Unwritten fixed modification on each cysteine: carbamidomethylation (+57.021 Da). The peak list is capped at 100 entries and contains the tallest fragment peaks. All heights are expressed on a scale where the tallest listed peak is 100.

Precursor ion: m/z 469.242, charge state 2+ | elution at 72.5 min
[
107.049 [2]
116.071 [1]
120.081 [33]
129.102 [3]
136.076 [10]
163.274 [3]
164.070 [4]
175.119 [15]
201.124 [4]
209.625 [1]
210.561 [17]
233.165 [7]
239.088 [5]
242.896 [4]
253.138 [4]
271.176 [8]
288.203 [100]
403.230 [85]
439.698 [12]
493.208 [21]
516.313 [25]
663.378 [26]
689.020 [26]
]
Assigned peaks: y1 175.119, y2 288.203, y3 403.230, y4 516.313, y5 663.378, y2-NH3 271.176, imm F 120.081, imm Y 136.076
Candidates:
- (pyro)-QYFIDLR [0.99]
Bonds covered: 5 of 6; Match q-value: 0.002; Protein match: Uncharacterized protein (CHLRE_06g251150v5, A8HYP8); Protein positions: 78-84; Organism: Chlamydomonas reinhardtii; Measured neutral mass: 936.469 Da; Order not shown by the fragments: Q1-Y2

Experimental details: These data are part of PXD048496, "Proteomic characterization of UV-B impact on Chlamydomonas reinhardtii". Species sampled: Chlamydomonas reinhardtii. Conditions of this sample: material: cells, membrane-enriched pellet; treatment: UV-B; time: 16 h; medium: High Salt Medium. Digestion protease: trypsin. The mass spectrometer used for acquisition was Q Exactive HF.